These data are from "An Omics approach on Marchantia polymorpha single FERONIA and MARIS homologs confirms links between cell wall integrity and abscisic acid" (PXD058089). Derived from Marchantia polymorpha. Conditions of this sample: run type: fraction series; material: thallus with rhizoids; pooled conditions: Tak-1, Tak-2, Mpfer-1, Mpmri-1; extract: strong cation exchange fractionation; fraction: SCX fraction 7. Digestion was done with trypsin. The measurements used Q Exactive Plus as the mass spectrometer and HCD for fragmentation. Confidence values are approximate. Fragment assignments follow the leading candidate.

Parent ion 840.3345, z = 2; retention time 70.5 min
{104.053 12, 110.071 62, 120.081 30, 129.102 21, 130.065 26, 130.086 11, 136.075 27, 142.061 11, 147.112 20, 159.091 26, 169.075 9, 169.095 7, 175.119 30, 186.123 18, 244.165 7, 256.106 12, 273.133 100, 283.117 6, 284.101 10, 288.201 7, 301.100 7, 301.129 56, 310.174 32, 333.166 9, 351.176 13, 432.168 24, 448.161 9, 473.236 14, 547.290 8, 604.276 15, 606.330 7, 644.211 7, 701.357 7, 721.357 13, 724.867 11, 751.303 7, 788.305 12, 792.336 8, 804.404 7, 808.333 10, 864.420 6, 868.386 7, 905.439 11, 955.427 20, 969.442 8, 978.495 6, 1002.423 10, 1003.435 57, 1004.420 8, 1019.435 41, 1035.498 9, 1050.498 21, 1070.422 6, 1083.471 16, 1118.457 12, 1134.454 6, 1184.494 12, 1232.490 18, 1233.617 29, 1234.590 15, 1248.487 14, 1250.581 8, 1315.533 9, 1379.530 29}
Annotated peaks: 147.112 [y1 +K] | 310.174 [y2 +Y] | 473.236 [y3 +Y] | 604.276 [y4 +M] | 808.333 [y6 +GM[+15.9949]] | 1019.435 [y8 +PN] | 1134.454 [y9 +D] | 1248.487 [y10 +N] | 1379.530 [y11 +M] | 301.129 [b2 +NW] | 432.168 [b3 +M] | 129.102 [y1-H2O] | 130.086 [y1-NH3] | 955.427 [y8-CH4SO] | 1184.494 [y10-CH4SO] | 1315.533 [y11-CH4SO] | 283.117 [b2-H2O] | 284.101 [b2-NH3] | 644.211 [b5-NH3] | 273.133 [a2] | 104.053 [immonium M] | 136.075 [immonium Y] | 159.091 [immonium W]
What it could be:
#1 NWMNDPNGM[+15.9949]MYYK: 90%
Mods: oxidation on M9
Chemical formula: C73H102N18O22S3
Precursor mass error: -2.0 ppm
Backbone bonds with an ion: 9 of 12
Measured neutral mass: 1678.654 Da